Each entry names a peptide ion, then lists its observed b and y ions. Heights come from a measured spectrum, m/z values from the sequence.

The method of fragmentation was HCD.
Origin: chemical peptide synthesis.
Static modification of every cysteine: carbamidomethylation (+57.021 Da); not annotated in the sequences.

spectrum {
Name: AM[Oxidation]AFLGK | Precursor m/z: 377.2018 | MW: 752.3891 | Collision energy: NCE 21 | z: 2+
| MZ | rel. int. | Ion |
| ----- | ----- | ----- |
| 147.1128 | 7 | y1 |
| 204.1343 | 23 | y2 |
| 219.0798 | 30 | b2 |
| 290.1169 | 10 | b3 |
| 317.2183 | 13 | y3 |
| 341.6833 | 32 | y6 2+ |
| 437.1853 | 5 | b4 |
| 464.2867 | 21 | y4 |
| 535.3239 | 100 | y5 |
| 550.2694 | 3 | b5 |
| 607.2908 | 1 | b6 |
| 682.3593 | 18 | y6 |
}

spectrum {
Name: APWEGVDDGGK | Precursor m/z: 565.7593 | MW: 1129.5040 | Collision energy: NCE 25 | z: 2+
| MZ | rel. int. | Ion |
| ----- | ----- | ----- |
| 147.1128 | 2 | y1 |
| 169.0972 | 17 | b2 |
| 204.1343 | 1 | y2 |
| 261.1557 | 11 | y3 |
| 355.1765 | 9 | b3 |
| 376.1827 | 8 | y4 |
| 481.7143 | 18 | y9 2+ |
| 484.2191 | 12 | b4 |
| 491.2096 | 5 | y5 |
| 530.2407 | 100 | y10 2+ |
| 541.2405 | 2 | b5 |
| 590.2780 | 3 | y6 |
| 640.3090 | 2 | b6 |
| 647.2995 | 35 | y7 |
| 755.3359 | 3 | b7 |
| 776.3421 | 23 | y8 |
| 870.3629 | 4 | b8 |
| 927.3843 | 1 | b9 |
| 962.4214 | 30 | y9 |
| 984.4058 | 1 | b10 |
| 1059.4741 | 1 | y10 |
}

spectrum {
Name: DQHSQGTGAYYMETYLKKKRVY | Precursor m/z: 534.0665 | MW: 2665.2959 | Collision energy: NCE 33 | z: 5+
| MZ | rel. int. | Ion |
| ----- | ----- | ----- |
| 182.0812 | 75 | y1 |
| 244.0928 | 9 | b2 |
| 281.1496 | 3 | y2 |
| 298.6248 | 2 | b5 2+ |
| 327.1355 | 7 | b6 2+ |
| 366.5659 | 2 | y8 3+ |
| 377.6594 | 2 | b7 2+ |
| 381.1517 | 9 | b3 |
| 400.2484 | 4 | y9 3+ |
| 406.1701 | 12 | b8 2+ |
| 437.2507 | 21 | y3 |
| 441.6887 | 16 | b9 2+ |
| 443.2626 | 2 | y10 3+ |
| 467.8135 | 20 | y7 2+ |
| 468.1837 | 6 | b4 |
| 486.9427 | 4 | y11 3+ |
| 523.2203 | 9 | b10 2+ |
| 541.2972 | 8 | y12 3+ |
| 549.3452 | 28 | y8 2+ |
| 565.3456 | 20 | y4 |
| 596.2423 | 7 | b5 |
| 599.8690 | 71 | y9 2+ |
| 653.2638 | 5 | b6 |
| 664.3903 | 100 | y10 2+ |
| 693.4406 | 25 | y5 |
| 729.9105 | 92 | y11 2+ |
| 754.3115 | 3 | b7 |
| 821.5356 | 18 | y6 |
| 882.3701 | 30 | b9 |
| 892.9738 | 7 | y13 2+ |
| 934.6196 | 9 | y7 |
| 1045.4333 | 11 | b10 |
}

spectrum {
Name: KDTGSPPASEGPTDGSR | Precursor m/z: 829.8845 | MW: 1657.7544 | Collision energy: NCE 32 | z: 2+
| MZ | rel. int. | Ion |
| ----- | ----- | ----- |
| 244.1292 | 13 | b2 |
| 319.1725 | 40 | y3 |
| 453.2016 | 4 | y9 2+ |
| 489.2303 | 37 | b5 |
| 537.2465 | 4 | y11 2+ |
| 585.7729 | 81 | y12 2+ |
| 586.2831 | 33 | b6 |
| 689.3213 | 16 | y7 |
| 754.3730 | 6 | b8 |
| 905.3959 | 12 | y9 |
| 970.4476 | 5 | b10 |
| 1073.4858 | 22 | y11 |
| 1170.5386 | 100 | y12 |
| 1257.5706 | 7 | y13 |
| 1314.5920 | 5 | y14 |
| 1340.5964 | 12 | b14 |
| 1415.6398 | 4 | y15 |
}

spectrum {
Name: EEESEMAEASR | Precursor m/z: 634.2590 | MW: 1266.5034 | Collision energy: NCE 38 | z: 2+
| MZ | rel. int. | Ion |
| ----- | ----- | ----- |
| 175.1190 | 100 | y1 |
| 259.0925 | 25 | b2 |
| 262.1510 | 14 | y2 |
| 333.1881 | 42 | y3 |
| 462.2307 | 52 | y4 |
| 533.2678 | 56 | y5 |
| 664.3083 | 86 | y6 |
| 793.3509 | 25 | y7 |
| 880.3829 | 63 | y8 |
| 1009.4255 | 33 | y9 |
}

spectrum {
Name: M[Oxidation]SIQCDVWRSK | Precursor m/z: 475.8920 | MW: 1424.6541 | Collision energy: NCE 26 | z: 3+
| MZ | rel. int. | Ion |
| ----- | ----- | ----- |
| 147.1128 | 5 | y1 |
| 234.1448 | 5 | y2 |
| 235.0747 | 14 | b2 |
| 288.6663 | 7 | y4 2+ |
| 338.2005 | 24 | y5 2+ |
| 348.1588 | 9 | b3 |
| 390.2459 | 10 | y3 |
| 395.7140 | 7 | y6 2+ |
| 475.7293 | 57 | y7 2+ |
| 476.2173 | 59 | b4 |
| 539.7585 | 100 | y8 2+ |
| 576.3253 | 58 | y4 |
| 596.3006 | 58 | y9 2+ |
| 639.8166 | 61 | y10 2+ |
| 675.3937 | 18 | y5 |
| 751.2750 | 11 | b6 |
| 790.4206 | 10 | y6 |
| 950.4512 | 16 | y7 |
| 1078.5099 | 2 | y8 |
}

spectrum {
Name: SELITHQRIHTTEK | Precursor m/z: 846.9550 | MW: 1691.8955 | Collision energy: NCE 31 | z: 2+
| MZ | rel. int. | Ion |
| ----- | ----- | ----- |
| 147.1128 | 13 | y1 |
| 217.0819 | 56 | b2 |
| 276.1554 | 26 | y2 |
| 330.1660 | 93 | b3 |
| 377.2031 | 25 | y3 |
| 478.2508 | 50 | y4 |
| 615.3097 | 30 | y5 |
| 625.8336 | 43 | y10 2+ |
| 658.8571 | 22 | b11 2+ |
| 682.3757 | 17 | y11 2+ |
| 709.3810 | 16 | b12 2+ |
| 728.3937 | 14 | y6 |
| 738.9177 | 56 | y12 2+ |
| 773.9023 | 100 | b13 2+ |
| 884.4948 | 20 | y7 |
| 965.5163 | 26 | b8 |
| 1012.5534 | 31 | y8 |
| 1078.6003 | 35 | b9 |
| 1149.6123 | 42 | y9 |
| 1215.6593 | 53 | b10 |
| 1250.6600 | 67 | y10 |
| 1363.7440 | 12 | y11 |
}

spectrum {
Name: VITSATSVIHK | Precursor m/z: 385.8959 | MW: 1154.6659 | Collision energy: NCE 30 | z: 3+
| MZ | rel. int. | Ion |
| ----- | ----- | ----- |
| 147.1128 | 100 | y1 |
| 213.1598 | 38 | b2 |
| 284.1717 | 43 | y2 |
| 378.2242 | 19 | y7 2+ |
| 397.2558 | 31 | y3 |
| 421.7402 | 33 | y8 2+ |
| 472.2640 | 39 | y9 2+ |
| 583.3562 | 61 | y5 |
| 684.4039 | 70 | y6 |
| 755.4410 | 50 | y7 |
| 842.4730 | 51 | y8 |
| 943.5208 | 14 | y9 |
}

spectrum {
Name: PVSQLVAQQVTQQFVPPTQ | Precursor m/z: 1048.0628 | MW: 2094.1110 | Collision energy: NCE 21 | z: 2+
| MZ | rel. int. | Ion |
| ----- | ----- | ----- |
| 345.1768 | 1 | y3 |
| 442.2296 | 100 | y4 |
| 541.2980 | 2 | y5 |
| 624.3715 | 2 | b6 |
| 823.4672 | 1 | b8 |
| 1045.5312 | 1 | y9 |
| 1050.5942 | 3 | b10 |
| 1144.5997 | 1 | y10 |
| 1151.6418 | 1 | b11 |
| 1279.7004 | 2 | b12 |
| 1407.7590 | 2 | b13 |
| 1554.8275 | 3 | b14 |
| 1653.8959 | 29 | b15 |
}

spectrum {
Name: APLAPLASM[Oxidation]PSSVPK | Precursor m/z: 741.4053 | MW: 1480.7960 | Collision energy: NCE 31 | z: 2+
| MZ | rel. int. | Ion |
| ----- | ----- | ----- |
| 147.1128 | 3 | y1 |
| 169.0972 | 31 | b2 |
| 244.1656 | 49 | y2 |
| 282.1812 | 100 | b3 |
| 343.2340 | 2 | y3 |
| 353.2183 | 76 | b4 |
| 430.2660 | 1 | y4 |
| 450.2711 | 3 | b5 |
| 563.3552 | 6 | b6 |
| 565.2997 | 39 | y11 2+ |
| 600.8183 | 11 | y12 2+ |
| 614.3508 | 21 | y6 |
| 634.3923 | 4 | b7 |
| 705.8867 | 5 | y14 2+ |
| 721.4243 | 1 | b8 |
| 761.3862 | 4 | y7 |
| 848.4182 | 15 | y8 |
| 919.4553 | 17 | y9 |
| 1032.5394 | 8 | y10 |
| 1129.5922 | 99 | y11 |
| 1139.5765 | 2 | b12 |
| 1200.6293 | 15 | y12 |
| 1238.6449 | 3 | b13 |
| 1313.7134 | 7 | y13 |
}

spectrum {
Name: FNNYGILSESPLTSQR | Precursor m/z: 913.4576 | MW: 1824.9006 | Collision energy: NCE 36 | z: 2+
| MZ | rel. int. | Ion |
| ----- | ----- | ----- |
| 175.1190 | 20 | y1 |
| 262.1186 | 55 | b2 |
| 303.1775 | 7 | y2 |
| 376.1616 | 23 | b3 |
| 390.2096 | 15 | y3 |
| 491.2572 | 13 | y4 |
| 539.2249 | 4 | b4 |
| 596.2463 | 4 | b5 |
| 604.3413 | 3 | y5 |
| 701.3940 | 40 | y6 |
| 788.4261 | 59 | y7 |
| 917.4687 | 24 | y8 |
| 1004.5007 | 85 | y9 |
| 1117.5848 | 100 | y10 |
| 1230.6688 | 14 | y11 |
| 1287.6903 | 51 | y12 |
| 1450.7537 | 9 | y13 |
}